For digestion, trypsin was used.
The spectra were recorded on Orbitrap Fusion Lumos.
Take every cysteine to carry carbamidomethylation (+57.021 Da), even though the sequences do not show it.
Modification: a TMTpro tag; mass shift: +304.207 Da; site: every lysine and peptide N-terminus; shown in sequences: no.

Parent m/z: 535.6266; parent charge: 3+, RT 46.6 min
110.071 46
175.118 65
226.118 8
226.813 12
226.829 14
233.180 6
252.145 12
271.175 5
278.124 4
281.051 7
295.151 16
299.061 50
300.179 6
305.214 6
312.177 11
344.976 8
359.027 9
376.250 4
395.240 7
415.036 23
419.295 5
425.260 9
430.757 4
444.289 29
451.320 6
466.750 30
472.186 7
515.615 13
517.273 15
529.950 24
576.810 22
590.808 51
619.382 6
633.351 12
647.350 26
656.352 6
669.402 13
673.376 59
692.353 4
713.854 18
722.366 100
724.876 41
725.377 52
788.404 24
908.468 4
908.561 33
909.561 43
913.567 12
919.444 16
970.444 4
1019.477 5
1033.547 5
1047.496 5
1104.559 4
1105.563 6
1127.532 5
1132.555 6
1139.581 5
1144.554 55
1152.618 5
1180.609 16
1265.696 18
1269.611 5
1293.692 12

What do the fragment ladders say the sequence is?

In neutral form, the 3+ precursor at m/z 535.6266 has a mass of 1603.858 Da.

y series from the C-terminal end, starting value H2O + H+ (19.018):
y1 175.118: +156.100 = R
y2 312.177: +137.059 = H
y3 425.260: +113.083 = L/I
y5 673.376: +248.116 = possibly F + T
y6 788.404: +115.028 = D
y7 919.444: +131.040 = M
y8 1047.496: +128.052 = Q
y9 1144.554: +97.058 = P
From the last y ion up to MH+: 460.31 = R with the terminal +304.21

b ladder, starting at 1.007 for a proton, read from the N-terminus:
b? 1033.547: +1032.540 = an open gap
b? 1180.609: +147.062 = F
b? 1293.692: +113.083 = L/I
Taking water and the last b ion from MH+ leaves 293.16 = possibly H + R

The complement of y 673.376 lies 101.05 from b 1033.547: T

Matched to RPQMDTFIHR, 1603.858 Da calc. Note that the steps do not separate L from I.

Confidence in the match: 99%
Annotation: 175.118 = y1 | 673.376 = y5 | 1144.554 = y9 | 590.808 = b7(2+) | 110.071 = Imm-H | 466.750 = b5(2+) | 647.350 = b8(2+) | 788.404 = y6 | 529.950 = p-17(3+) | 1265.696 = a8 | 919.444 = y7 | 1180.609 = b7 | 295.151 = y2-17 | 517.273 = b6(2+) | 669.402 = b3-17 | 1293.692 = b8 | 312.177 = y2 | 425.260 = y3 | 226.118 = internal-PQ | 472.186 = internal-PQMD | 305.214 = whole tag | 656.352 = y5-17 | 1152.618 = a7 | 1127.532 = y9-17 | 1033.547 = b6 | 1047.496 = y8 | 271.175 = b2-17(2+)